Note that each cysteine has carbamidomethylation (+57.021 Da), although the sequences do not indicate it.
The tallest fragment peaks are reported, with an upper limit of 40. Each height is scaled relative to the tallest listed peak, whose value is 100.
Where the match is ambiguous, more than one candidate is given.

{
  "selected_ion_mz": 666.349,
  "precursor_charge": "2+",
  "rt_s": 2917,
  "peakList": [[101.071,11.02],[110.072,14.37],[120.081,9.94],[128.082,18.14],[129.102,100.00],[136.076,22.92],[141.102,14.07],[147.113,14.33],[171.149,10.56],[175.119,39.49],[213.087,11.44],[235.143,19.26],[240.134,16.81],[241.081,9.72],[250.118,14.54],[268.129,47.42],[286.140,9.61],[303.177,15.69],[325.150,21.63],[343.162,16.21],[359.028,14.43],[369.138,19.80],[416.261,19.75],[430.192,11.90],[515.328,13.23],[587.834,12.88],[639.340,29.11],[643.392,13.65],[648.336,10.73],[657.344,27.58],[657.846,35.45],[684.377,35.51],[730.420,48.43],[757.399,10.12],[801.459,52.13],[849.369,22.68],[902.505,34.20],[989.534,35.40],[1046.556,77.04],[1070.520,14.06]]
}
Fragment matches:
175.119,y1
303.177,y2
416.261,y3
515.328,y4
643.392,y5
730.420,y6
801.459,y7
902.505,y8
989.534,y9
1046.556,y10
587.834,y11++
286.140,b2
343.162,b3
430.192,b4
268.129,b2-H2O
325.150,b3-H2O
657.344,p-H2O++
101.071,imm. Q
657.846,p-H2O++ iso1
Interpretation: (fo)-EKGSTASQVLQR 0.90
Chemical formula: C54H94N18O21; Calculated monoisotopic mass: 1330.6841 Da; Backbone bonds with an ion: 11 of 11; Order not fixed by the main ion series: none

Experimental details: Organism: Mus musculus. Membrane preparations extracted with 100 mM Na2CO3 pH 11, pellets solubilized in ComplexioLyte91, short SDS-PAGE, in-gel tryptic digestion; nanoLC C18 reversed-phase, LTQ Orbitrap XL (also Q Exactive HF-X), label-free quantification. The sample: genotype: wild type; material: intestine; extract: integral membrane fraction (carbonate-extracted); time: adult. Protein cleavage by trypsin.